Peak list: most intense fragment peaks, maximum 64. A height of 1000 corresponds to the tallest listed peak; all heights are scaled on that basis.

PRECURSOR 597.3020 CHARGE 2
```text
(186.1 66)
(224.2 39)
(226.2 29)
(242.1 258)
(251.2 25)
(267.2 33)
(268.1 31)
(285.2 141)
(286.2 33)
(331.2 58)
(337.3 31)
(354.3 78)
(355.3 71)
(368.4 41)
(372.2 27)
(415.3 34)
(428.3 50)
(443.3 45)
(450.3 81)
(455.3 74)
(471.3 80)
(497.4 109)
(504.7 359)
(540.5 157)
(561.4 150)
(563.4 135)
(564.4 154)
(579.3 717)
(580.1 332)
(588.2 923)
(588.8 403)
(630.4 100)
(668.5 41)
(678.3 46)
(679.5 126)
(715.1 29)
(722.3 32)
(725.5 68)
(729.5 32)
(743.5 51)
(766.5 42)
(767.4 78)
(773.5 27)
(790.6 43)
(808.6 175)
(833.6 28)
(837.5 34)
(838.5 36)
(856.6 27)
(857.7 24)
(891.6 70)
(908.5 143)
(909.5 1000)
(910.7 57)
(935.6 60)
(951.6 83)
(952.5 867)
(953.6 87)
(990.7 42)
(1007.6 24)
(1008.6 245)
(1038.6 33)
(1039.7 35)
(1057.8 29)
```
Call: NAVTEDK[+8.0142]ADSK[+8.0142] (99%)
Calculated mass: 1192.5906 Da
Mass error: -1.0 ppm
Explained intensity: 62%
Bond coverage: 10 of 10
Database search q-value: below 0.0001
Source protein: Uncharacterized protein SAV0385 (SAV0385, P60854)
Residues: 180-190
Species: Staphylococcus aureus
Peak annotations:
b2	186.1
y2-H2O	224.2
y2	242.1
b3-H2O	267.2
b3	285.2
y4	428.3
y8++	455.3
b5-H2O	497.4
y9++	504.7
y10++	540.5
y5	564.4
precursor-H2O++	588.2
b6	630.4
y6	679.5
b7	766.5
y7-H2O	790.6
y7	808.6
b8	837.5
y8-H2O	891.6
y8	909.5
y8 M+1	910.7
b9-NH3	935.6
b9	952.5
b9 M+1	953.6
y9-H2O	990.7
y9	1008.6
b10	1039.7

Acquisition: This one is from Staphylococcus aureus subsp. aureus str. Newman. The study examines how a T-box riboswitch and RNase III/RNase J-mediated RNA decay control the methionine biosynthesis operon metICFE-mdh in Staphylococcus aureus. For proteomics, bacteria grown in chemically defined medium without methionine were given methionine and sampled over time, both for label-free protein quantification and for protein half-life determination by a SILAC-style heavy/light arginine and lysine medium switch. Conditions of this sample: strain: Newman; material: cells; medium: chemically defined medium without methionine; treatment: methionine addition after methionine deprivation; dose: 10 mM methionine. Digestion: trypsin. Low-resolution MS/MS; allow 0.5 m/z on fragment masses.